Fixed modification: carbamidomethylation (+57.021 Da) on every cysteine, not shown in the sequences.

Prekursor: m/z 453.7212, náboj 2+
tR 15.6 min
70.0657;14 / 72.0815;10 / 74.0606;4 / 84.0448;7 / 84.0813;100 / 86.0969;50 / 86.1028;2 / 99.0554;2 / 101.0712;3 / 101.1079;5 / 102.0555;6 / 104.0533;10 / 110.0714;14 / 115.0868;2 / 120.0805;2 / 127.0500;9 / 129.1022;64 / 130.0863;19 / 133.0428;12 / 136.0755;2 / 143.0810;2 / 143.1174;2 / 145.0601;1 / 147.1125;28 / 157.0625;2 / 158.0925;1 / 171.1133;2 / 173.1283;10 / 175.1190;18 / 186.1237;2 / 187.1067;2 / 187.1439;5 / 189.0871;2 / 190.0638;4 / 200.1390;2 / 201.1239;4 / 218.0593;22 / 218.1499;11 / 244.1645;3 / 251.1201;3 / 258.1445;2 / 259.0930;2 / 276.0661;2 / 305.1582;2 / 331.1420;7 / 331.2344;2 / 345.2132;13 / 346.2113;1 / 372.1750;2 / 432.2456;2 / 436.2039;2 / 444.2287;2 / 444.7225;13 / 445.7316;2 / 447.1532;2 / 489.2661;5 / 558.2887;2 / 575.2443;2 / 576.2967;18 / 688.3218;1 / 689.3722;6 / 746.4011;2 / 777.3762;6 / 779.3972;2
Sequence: CGLSGSPTK [99%]
PTMs: only the fixed ones
Molecular formula: C36H63N11O14S
Share of listed intensity explained: 67%
Bonds covered: 7 of 8
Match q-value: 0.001
Precursor neutral mass: 905.428 Da
Cleavage: one end was not made by the enzyme
Fragment annotation:
- y1, 147.11
- y3, 345.21
- y4, 432.25
- y5, 489.27
- y6, 576.30
- y8, 746.40
- b2, 218.06
- b3, 331.14
- y1-18, 129.10
- y1-17, 130.09
- y6-18, 558.29
- a1, 133.04
- a2, 190.06
- internal-GLS, 258.14
- imm. P, 70.07
- imm. T, 74.06
- imm. K-17, 84.08
- imm. L/I, 86.10
- imm. K, 101.11

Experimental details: The study compares short-read, long-read and hybrid metagenomic assemblies for gene and protein prediction. For one human fecal sample from a healthy volunteer, metatranscriptomic and metaproteomic data were used to check the metagenome-based protein predictions. The single metaproteomic run is searched against the predicted protein databases. Sample details: organism: human gut metagenome; material: feces; clinical group: healthy; extract: protein fraction from sequential DNA/RNA/protein extraction, in-gel tryptic digest. Protease for the digest: trypsin. Data acquired on Q Exactive HF.